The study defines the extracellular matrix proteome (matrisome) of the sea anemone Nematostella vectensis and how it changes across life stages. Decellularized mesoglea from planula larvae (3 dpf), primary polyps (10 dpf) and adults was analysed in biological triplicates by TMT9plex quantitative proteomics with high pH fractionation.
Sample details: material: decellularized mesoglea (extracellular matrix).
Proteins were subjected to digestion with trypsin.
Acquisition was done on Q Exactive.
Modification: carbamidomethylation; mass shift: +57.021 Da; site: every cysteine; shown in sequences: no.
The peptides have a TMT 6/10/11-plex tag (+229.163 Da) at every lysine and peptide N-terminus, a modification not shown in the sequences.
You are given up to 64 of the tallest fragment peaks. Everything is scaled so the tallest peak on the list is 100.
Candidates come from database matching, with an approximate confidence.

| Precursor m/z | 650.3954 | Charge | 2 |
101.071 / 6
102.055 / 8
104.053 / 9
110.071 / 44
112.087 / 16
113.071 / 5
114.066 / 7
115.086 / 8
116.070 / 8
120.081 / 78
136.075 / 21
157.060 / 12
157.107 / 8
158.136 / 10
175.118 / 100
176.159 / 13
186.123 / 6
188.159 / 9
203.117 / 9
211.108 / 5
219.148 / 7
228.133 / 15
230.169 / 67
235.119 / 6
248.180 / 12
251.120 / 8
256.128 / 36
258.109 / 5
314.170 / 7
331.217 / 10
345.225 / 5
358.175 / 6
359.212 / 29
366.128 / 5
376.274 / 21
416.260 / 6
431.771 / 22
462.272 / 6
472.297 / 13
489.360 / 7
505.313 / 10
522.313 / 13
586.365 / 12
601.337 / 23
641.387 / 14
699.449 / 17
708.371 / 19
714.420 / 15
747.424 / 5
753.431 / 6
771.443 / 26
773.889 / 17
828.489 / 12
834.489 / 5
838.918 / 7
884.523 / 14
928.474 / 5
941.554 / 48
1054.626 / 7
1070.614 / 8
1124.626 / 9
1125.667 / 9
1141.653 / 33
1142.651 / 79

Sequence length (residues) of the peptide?
Residues: 10.

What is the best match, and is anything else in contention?
ELELGLGLAR (secure, 99%)

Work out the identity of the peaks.
- imm E, 102.055
- imm R-NH3, 112.087
- y1-H2O, 157.107
- y1, 175.118
- internal GLG, 228.133
- whole tag, 230.169
- a1, 331.217
- b1, 359.212
- y4, 416.260
- b2, 472.297
- y6, 586.365
- b3, 601.337
- p-H2O++, 641.387
- y7, 699.449
- b4, 714.420
- b5-H2O, 753.431
- b5, 771.443
- y8, 828.489
- b6, 884.523
- b7, 941.554
- b8, 1054.626
- b9, 1125.667